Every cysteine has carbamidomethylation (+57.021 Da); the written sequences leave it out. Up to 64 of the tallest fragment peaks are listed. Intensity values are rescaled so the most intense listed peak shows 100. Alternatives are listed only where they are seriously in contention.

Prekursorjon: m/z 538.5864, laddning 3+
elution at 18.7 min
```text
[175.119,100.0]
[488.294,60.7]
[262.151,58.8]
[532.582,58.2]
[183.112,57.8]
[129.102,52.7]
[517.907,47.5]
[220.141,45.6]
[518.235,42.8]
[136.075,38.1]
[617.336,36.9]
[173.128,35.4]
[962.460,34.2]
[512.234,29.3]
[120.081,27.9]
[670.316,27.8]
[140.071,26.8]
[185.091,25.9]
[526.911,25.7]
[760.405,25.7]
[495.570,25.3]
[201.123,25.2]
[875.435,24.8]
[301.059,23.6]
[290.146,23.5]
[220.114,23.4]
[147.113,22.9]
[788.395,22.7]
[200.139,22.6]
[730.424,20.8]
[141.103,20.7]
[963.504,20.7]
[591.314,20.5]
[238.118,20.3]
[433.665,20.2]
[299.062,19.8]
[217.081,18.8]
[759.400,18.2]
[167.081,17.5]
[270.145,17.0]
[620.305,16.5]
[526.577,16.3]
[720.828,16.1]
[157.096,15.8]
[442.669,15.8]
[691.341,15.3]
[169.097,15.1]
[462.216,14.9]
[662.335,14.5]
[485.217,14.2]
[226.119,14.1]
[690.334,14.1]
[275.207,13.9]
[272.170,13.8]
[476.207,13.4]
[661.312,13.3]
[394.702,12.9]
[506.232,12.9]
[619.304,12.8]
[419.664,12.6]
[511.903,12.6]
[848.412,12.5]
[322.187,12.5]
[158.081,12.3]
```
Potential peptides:
1. ETGTLESQLEANKR + a calcium ion in place of two protons (+37.947 Da) (site open), weak, 40%
Interpreted peaks:
m/z 175.119: y1
m/z 488.294: y4
m/z 495.570: y13^3+
m/z 532.582: prec-H2O^3+
m/z 617.336: y5
m/z 730.424: y6

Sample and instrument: Proteolysis was carried out with trypsin. Spectra were acquired by HCD fragmentation; the instrument was Q Exactive HF.